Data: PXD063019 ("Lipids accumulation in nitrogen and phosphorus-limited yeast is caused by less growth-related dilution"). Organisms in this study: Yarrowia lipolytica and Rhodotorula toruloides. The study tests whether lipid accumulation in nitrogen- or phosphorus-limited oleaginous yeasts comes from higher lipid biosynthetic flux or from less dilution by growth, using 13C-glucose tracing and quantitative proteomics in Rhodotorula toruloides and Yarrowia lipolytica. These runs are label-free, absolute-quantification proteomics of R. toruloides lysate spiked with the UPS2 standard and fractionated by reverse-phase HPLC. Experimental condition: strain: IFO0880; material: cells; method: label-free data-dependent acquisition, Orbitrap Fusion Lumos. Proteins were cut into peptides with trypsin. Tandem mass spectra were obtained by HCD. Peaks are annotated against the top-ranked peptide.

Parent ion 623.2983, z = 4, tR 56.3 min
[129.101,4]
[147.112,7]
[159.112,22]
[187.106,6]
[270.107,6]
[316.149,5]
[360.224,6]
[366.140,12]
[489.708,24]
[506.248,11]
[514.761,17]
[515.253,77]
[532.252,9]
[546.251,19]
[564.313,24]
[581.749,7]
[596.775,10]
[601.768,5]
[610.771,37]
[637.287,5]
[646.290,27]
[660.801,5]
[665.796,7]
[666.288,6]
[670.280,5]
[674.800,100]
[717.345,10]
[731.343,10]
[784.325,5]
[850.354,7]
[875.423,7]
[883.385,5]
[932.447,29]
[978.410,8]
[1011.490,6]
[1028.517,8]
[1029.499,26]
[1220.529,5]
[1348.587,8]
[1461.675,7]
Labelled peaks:
* 147.112 = y1 +K
* 360.224 = y3 +NV
* 564.313 = y5 +GF
* 875.423 = y8 +DN(-nh3)V
* 932.447 = y9 +G
* 1029.499 = y10 +P
* 515.253 = y10 2+
* 187.106 = b2 +SV
* 316.149 = b3 +E
* 850.354 = b7
* 978.410 = b8 +Q
* 489.708 = b8 2+
* 546.251 = b9 2+ +L
* 1220.529 = b10 +E
* 610.771 = b10 2+
* 646.290 = b11 2+ +A
* 1348.587 = b12 +G
* 674.800 = b12 2+
* 1461.675 = b13 +L
* 731.343 = b13 2+
* 129.101 = y1-H2O
* 1011.490 = y10-H2O
* 506.248 = y10-H2O 2+
* 601.768 = b10-H2O 2+
* 637.287 = b11-H2O 2+
* 665.796 = b12-H2O 2+
* 666.288 = b12-NH3 2+
* 159.112 = a2
* 270.107 = int PGD
Putative IDs:
1) SVEMHHEQLEAGLPGDN(-nh3)VGFNVK - favoured
Observed mass: 2489.164 Da